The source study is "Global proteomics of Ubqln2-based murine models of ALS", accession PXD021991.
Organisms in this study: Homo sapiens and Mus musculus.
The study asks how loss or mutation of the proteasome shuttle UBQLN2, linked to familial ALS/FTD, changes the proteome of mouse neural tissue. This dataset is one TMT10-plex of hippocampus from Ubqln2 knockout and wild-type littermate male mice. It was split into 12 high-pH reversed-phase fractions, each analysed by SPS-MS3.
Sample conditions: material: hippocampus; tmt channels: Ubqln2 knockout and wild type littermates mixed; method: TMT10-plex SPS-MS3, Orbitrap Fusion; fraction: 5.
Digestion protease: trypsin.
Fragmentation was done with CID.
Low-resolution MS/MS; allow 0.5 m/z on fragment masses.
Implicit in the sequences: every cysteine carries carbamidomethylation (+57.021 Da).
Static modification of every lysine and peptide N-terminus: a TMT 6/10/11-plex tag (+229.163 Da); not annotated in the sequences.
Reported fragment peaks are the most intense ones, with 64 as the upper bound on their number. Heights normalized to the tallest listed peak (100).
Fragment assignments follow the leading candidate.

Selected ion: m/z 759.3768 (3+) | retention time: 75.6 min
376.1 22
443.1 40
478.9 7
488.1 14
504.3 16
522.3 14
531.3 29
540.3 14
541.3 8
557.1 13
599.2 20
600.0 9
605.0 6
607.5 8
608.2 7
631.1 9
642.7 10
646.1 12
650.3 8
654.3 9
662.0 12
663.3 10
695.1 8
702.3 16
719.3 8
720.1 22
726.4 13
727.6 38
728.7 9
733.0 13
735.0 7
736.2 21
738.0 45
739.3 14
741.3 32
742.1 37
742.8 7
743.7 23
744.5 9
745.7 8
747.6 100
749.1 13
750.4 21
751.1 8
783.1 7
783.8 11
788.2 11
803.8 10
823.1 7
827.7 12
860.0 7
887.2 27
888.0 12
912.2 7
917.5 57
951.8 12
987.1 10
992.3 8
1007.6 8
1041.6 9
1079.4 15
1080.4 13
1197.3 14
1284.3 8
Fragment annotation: 443.1 y4 | 557.1 y5 | 987.1 y9 | 1197.3 y11 | 599.2 y11²⁺ | 1284.3 y12 | 642.7 y12²⁺ | 650.3 b4 | 747.6 b5 | 992.3 b8 | 1079.4 b9 | 803.8 b14²⁺ | 917.5 b16²⁺ | 719.3 a5 | 1080.4 b9 13C
Match: SYLGPGSTSPLDNSNNPNGR
Probability correct: 90%
Alternatives: none
Formula: C92[13C]4H151N28[15N]O35
Calculated mass: 2275.1032 Da
Precursor error: +2.4 ppm
Backbone bonds with an ion: 8 of 19
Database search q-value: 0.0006
Species: Mus musculus
Measured neutral mass: 2275.109 Da
Stretches of unproven order: S1-G4, G6-T8, P10-L11, D12-S14, P17-R20